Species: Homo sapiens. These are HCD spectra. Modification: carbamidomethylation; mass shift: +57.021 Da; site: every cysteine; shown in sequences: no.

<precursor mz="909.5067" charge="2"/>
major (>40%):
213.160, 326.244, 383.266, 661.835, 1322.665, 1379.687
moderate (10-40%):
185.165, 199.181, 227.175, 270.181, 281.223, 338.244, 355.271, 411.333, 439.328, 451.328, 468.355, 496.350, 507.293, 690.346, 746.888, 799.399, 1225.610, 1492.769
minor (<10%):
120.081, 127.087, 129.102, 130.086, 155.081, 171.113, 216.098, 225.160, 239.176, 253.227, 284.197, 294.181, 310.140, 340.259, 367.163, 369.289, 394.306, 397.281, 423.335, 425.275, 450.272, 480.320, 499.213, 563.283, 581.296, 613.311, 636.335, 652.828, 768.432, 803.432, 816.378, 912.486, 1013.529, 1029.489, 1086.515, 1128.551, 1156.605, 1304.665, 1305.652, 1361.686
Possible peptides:
- VLIIGPPDTLYEGGVFK (0.99)
Mods: none; Chemical formula: C87H136N18O24; From protein: Ubiquitin-conjugating enzyme E2 G1 (UBE2G1, P62253); Species: Homo sapiens; Order taken from the database: V1-L2, G14-V15, F16-K17
Matched peaks: 294.181 -> y2; 450.272 -> y4; 507.293 -> y5; 636.335 -> y6; 799.399 -> y7; 912.486 -> y8; 1013.529 -> y9; 1128.551 -> y10; 1225.610 -> y11; 613.311 -> y11^2; 1322.665 -> y12; 661.835 -> y12^2; 1379.687 -> y13; 690.346 -> y13^2; 1492.769 -> y14; 746.888 -> y14^2; 803.432 -> y15^2; 213.160 -> b2; 326.244 -> b3; 439.328 -> b4; 496.350 -> b5; 129.102 -> y1-18; 130.086 -> y1-17; 1304.665 -> y12-18; 652.828 -> y12-18^2; 1361.686 -> y13-18; 185.165 -> a2; 411.333 -> a4; 468.355 -> a5; 127.087 -> int(GP-28); 155.081 -> int(GP); 171.113 -> int(IG); 199.181 -> int(LI-28); 227.175 -> int(LI); 284.197 -> int(IIG); 310.140 -> int(PPD); 340.259 -> int(LII); 367.163 -> int(GPPD); 397.281 -> int(LIIG); 120.081 -> Imm-F